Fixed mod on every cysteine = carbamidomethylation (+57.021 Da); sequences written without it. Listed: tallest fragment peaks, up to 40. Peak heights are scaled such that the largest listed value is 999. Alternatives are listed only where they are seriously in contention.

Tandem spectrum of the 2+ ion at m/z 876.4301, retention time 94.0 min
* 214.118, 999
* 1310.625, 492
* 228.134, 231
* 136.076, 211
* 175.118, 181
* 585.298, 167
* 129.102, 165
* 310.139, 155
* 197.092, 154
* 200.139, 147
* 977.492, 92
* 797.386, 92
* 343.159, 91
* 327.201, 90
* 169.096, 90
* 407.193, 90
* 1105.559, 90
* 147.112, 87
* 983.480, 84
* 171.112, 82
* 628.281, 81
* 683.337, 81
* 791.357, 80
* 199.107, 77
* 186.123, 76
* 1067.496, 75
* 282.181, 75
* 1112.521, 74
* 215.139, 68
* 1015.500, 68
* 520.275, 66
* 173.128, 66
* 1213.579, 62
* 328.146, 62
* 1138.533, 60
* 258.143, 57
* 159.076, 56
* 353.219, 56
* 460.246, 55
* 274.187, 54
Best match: VNLDPTESVNYLMEK
Posterior probability: 99%
Modified residues: none | Formula: C76H122N18O27S | Calculated mass: 1750.8448 Da | Mass error: +0.5 ppm | Backbone bonds with an ion: 11 of 14 | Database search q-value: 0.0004 | Neutral mass: 1750.846 Da | Order not shown by the fragments: V1-N2, S8-V9, M13-E14
Explained peaks: 147.112 -> y1; 407.193 -> y3; 520.275 -> y4; 683.337 -> y5; 797.386 -> y6; 983.480 -> y8; 1112.521 -> y9; 1213.579 -> y10; 1310.625 -> y11; 214.118 -> b2; 327.201 -> b3; 129.102 -> y1-H2O; 258.143 -> y2-H2O; 197.092 -> b2-NH3; 186.123 -> a2; 171.112 -> int PT-CO; 199.107 -> int PT; 200.139 -> int NL-CO; 228.134 -> int NL; 310.139 -> int PTE-H2O; 328.146 -> int PTE; 343.159 -> int NLD; 136.076 -> imm Y

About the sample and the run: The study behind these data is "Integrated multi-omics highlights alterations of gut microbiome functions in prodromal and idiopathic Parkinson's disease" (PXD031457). Conditions of this sample: organism: human gut metagenome; material: feces. Proteolysis: trypsin. Data were collected on Q Exactive HF.